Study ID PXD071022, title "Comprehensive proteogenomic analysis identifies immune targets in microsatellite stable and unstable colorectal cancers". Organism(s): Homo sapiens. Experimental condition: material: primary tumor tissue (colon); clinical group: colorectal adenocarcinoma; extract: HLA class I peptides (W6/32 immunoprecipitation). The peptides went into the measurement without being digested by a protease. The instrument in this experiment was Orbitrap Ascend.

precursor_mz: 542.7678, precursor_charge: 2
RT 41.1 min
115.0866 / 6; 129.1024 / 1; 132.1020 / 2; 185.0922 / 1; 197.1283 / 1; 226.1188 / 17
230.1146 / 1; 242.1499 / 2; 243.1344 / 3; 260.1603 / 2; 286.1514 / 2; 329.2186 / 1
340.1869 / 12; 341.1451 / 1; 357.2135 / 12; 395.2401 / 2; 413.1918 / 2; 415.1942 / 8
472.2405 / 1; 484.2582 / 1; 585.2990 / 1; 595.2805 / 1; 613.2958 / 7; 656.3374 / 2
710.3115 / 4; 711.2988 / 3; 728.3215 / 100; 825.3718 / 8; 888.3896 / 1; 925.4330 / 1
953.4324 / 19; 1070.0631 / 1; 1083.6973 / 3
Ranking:
1) KDIDEHSQL	fair, 75%
Ions assigned: {"y1": 132.1020, "b2-H2O": 226.1188, "y2-H2O": 242.1499, "y2-NH3": 243.1344, "y2": 260.1603, "a3": 329.2186, "b3-NH3": 340.1869, "b3": 357.2135, "b7++": 413.1918, "b4": 472.2405, "y5-H2O": 595.2805, "y5": 613.2958, "y6-H2O": 710.3115, "y6-NH3": 711.2988, "y6": 728.3215, "b7": 825.3718, "a8": 925.4330, "b8": 953.4324}